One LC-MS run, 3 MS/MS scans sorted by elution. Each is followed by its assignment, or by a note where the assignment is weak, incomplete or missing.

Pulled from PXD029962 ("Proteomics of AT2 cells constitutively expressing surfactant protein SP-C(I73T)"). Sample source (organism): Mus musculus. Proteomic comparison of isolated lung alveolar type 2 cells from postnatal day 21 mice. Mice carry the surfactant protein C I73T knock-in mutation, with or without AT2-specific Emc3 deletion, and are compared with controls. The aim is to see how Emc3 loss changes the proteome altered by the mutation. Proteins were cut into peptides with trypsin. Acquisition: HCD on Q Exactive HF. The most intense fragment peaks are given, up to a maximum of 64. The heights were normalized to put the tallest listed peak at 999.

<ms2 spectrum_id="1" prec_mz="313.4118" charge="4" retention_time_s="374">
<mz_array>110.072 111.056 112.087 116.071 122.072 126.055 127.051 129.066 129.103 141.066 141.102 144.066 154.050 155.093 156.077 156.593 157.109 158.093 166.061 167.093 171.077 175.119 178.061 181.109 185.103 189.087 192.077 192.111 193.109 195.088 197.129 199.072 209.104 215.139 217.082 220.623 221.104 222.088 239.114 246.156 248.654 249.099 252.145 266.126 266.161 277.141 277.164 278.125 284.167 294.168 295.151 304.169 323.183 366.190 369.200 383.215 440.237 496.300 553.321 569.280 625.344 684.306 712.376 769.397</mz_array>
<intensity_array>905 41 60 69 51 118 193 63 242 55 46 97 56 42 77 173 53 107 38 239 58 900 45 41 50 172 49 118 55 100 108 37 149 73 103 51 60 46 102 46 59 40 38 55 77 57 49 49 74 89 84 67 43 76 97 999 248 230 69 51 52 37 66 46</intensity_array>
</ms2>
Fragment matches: y1 +R (175.119), y2^2+ +H (156.593), y3 +A (383.215), y3^2+ (192.111), y4 +I (496.300), y4^2+ (248.654), y5 +E (625.344), y6 +S (712.376), b2 +DT (217.082), y1-H2O (157.109), y1-NH3 (158.093), y2-H2O (294.168), y2-NH3 (295.151), y3-NH3 (366.190), y5-H2O^2+ (304.169), b2-H2O (199.072), a2 (189.087), int AH-CO (181.109), int AH (209.104), int TH-H2O (221.104), int TH (239.114), int HK(cam) (323.183), imm. H (110.072), imm. R-NH3 (112.087)
Top candidate: DTHK(cam)SEIAHR
Reliability: 35%
Competing matches: DTH(cam)KSEIAHR - 25%; (cam)-DTHKSEIAHR - 10%

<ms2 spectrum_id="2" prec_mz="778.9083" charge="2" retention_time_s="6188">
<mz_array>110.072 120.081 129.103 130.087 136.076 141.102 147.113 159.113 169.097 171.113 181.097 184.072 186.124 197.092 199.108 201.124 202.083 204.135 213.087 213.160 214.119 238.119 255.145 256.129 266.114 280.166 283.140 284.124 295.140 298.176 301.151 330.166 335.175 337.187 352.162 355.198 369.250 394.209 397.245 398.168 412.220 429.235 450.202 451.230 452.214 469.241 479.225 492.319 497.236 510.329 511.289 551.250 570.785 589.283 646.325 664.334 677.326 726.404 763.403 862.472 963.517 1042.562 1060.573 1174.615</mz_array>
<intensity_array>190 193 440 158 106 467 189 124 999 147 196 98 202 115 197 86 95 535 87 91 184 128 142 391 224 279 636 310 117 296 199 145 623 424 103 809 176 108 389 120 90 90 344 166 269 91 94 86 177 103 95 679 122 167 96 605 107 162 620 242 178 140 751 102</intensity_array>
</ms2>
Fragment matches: no ion series assigned
Top candidate: no peptide assigned

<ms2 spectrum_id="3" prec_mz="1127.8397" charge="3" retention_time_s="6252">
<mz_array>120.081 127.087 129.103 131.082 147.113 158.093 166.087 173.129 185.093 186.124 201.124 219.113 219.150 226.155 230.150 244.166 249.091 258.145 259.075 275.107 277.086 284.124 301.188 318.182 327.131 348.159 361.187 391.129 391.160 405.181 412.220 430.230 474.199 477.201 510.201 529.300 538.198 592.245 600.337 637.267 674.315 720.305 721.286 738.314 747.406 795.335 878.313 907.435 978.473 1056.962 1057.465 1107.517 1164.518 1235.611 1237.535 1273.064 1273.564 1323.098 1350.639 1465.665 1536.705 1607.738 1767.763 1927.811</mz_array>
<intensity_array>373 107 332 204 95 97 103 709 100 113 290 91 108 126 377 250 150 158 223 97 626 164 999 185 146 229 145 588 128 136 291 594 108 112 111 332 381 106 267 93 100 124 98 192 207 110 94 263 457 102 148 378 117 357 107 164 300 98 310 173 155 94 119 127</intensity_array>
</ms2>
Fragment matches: y1 +K (147.113), y2 +P (244.166), y3 +G (301.188), y4 +E (430.230), y5 +V (529.300), y6 +A (600.337), y7 +F (747.406), y8 +C(cam) (907.435), y9 +A (978.473), y10 +E (1107.517), y11 +K (1235.611), y12 +D (1350.639), y13 +D (1465.665), y14 +A (1536.705), y15 +A (1607.738), y16 +C(cam) (1767.763), y17 +C(cam) (1927.811), y18^2+ +K(cam) (1056.962), y21^2+ +FVD (1237.535), y22^2+ +A (1273.064), b2 +TV (201.124), b3 +M(ox) (348.159), b4 +E (477.201), b6 +NF (738.314), y1-H2O (129.103), y2-H2O (226.155), y4-H2O (412.220), b6-CH4SO (674.315), b6-H2O (720.305), b6-NH3 (721.286), a2 (173.129), int AF (219.113), int KE-CO (230.150), int M(ox)E-CO (249.091), int KE (258.145), int M(ox)E-H2O (259.075), int M(ox)E (277.086), int EGP (284.124), int FVA (318.182), int NFV (361.187), int M(ox)EN (391.129), int ENF (391.160), int M(ox)ENF (538.198), imm. F (120.081), y18^2+ M+1 (1057.465), y22^2+ M+1 (1273.564)
Top candidate: TVM(ox)ENFVAFVDK(cam)C(cam)C(cam)AADDKEAC(cam)FAVEGPK
Reliability: 90%